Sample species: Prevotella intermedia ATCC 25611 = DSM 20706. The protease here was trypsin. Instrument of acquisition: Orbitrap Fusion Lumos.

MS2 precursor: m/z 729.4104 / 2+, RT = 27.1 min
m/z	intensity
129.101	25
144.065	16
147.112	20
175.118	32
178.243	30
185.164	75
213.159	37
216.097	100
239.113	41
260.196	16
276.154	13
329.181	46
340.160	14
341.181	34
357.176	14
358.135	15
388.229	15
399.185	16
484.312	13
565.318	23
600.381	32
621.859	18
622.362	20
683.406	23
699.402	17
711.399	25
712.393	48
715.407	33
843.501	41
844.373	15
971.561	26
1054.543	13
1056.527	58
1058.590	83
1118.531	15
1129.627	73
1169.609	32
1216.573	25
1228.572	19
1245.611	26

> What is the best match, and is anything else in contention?
TNIASQKDLVNVR (confidence 99%)

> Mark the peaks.
y1 175.118 | internal LV-CO 185.164 | internal LV 213.159 | b2 216.097 | b3 329.181 | y3 388.229 | y10 2+ 565.318 | y5 600.381 | y11 2+ 621.859 | y11 2+ M+1 622.362 | y6 715.407 | y7 843.501 | y8 971.561 | y9 1058.590 | y10 1129.627

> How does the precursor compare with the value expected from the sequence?
The m/z calculates to 729.4072, so the error is +4.4 ppm.

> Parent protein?
Major outer membrane protein OmpA (PI172_0587, A0AAD1F6L6), residues 301 to 313; number of other genes with the same peptide: 12.

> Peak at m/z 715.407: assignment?
m/z 715.407 represents y6, namely the last 6 residues (DLVNVR), charge 1+.